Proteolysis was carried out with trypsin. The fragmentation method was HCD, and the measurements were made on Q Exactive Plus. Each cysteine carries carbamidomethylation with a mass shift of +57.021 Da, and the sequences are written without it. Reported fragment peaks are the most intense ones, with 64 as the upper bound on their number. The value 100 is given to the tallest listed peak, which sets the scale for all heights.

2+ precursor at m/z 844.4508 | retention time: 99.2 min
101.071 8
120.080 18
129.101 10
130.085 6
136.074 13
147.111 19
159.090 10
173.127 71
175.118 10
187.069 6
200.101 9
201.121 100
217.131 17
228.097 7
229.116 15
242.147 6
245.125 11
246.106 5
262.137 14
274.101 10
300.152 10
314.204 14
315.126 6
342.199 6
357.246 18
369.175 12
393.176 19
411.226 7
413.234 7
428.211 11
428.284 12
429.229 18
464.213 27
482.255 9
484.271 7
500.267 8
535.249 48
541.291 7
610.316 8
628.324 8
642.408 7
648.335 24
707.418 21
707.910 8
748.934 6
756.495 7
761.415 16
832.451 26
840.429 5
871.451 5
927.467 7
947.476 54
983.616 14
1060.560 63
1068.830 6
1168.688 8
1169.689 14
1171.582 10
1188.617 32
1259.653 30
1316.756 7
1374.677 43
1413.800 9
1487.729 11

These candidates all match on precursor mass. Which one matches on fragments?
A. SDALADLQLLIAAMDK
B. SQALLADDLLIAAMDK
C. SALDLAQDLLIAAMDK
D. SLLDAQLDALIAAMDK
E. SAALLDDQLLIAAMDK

Candidate D: SLLDAQLDALIAAMDK.

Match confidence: 99%
Assigned peaks:
m/z 101.071: immonium Q
m/z 129.101: y1-H2O
m/z 130.085: y1-NH3
m/z 147.111: y1
m/z 173.127: a2
m/z 187.069: DA internal
m/z 200.101: AQ internal
m/z 201.121: b2
m/z 229.116: LD internal
m/z 242.147: QL internal
m/z 262.137: y2
m/z 300.152: LDA internal
m/z 314.204: b3
m/z 315.126: DAQ internal
m/z 342.199: LLD internal
m/z 393.176: y3
m/z 413.234: LLDA internal
m/z 428.211: LDAQ internal
m/z 429.229: b4
m/z 464.213: y4
m/z 482.255: b5-H2O
m/z 500.267: b5
m/z 535.249: y5
m/z 610.316: b6-H2O
m/z 628.324: b6
m/z 648.335: y6
m/z 761.415: y7
m/z 832.451: y8
m/z 927.467: b9
m/z 947.476: y9
m/z 1060.560: y10
m/z 1171.582: y11-NH3
m/z 1188.617: y11
m/z 1259.653: y12
m/z 1374.677: y13